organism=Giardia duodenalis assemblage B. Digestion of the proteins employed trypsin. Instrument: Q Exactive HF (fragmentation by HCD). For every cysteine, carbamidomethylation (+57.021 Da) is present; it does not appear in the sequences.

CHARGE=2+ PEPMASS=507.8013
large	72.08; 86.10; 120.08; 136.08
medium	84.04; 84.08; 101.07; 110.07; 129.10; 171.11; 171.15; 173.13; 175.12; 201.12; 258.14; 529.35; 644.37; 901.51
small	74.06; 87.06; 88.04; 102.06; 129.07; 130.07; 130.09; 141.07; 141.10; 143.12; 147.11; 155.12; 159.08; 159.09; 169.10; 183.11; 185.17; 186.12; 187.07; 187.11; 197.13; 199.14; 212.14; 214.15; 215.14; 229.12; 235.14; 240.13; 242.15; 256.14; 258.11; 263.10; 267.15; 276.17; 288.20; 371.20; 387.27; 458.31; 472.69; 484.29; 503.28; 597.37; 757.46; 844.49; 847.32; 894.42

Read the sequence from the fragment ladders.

Precursor record: m/z 507.8013 | charge 2+ | neutral mass 1013.588 Da.

y series read C-terminus first; origin at water plus a proton (19.018):
y1 175.12: +156.10 = R
y2 288.20: +113.08 = L/I
y3 387.27: +99.07 = V
y4 458.31: +71.04 = A
y5 529.35: +71.04 = A
y6 644.37: +115.02 = D
y7 757.46: +113.09 = L/I
y8 844.49: +87.03 = S
y9 901.51: +57.02 = G
Going from the last y ion to the whole peptide (MH+): 113.09 = L/I

b series, read from the N-terminus, starting from a proton (1.007):
b2 171.11: +170.10 = a gap, perhaps A + V, or G + L/I
b3 258.14: +87.03 = S

Sequence matched: LGSLDAAVLR (theoretical mass 1013.587 Da). The masses do not tell L from I, so that choice is not read from the ladders.

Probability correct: 99%
Annotated peaks: 72.08 = Imm-V, 86.10 = Imm-L/I, 88.04 = Imm-D, 143.12 = a2, 159.08 = internal DA-CO, 171.11 = b2, 173.13 = internal SL-CO, 175.12 = y1, 183.11 = internal SL-H2O, 187.07 = internal DA, 201.12 = internal SL, 229.12 = internal LD, 240.13 = b3-H2O, 242.15 = internal AAV, 258.11 = internal DAA, 258.14 = b3, 288.20 = y2, 387.27 = y3, 458.31 = y4, 529.35 = y5, 644.37 = y6, 757.46 = y7, 844.49 = y8, 901.51 = y9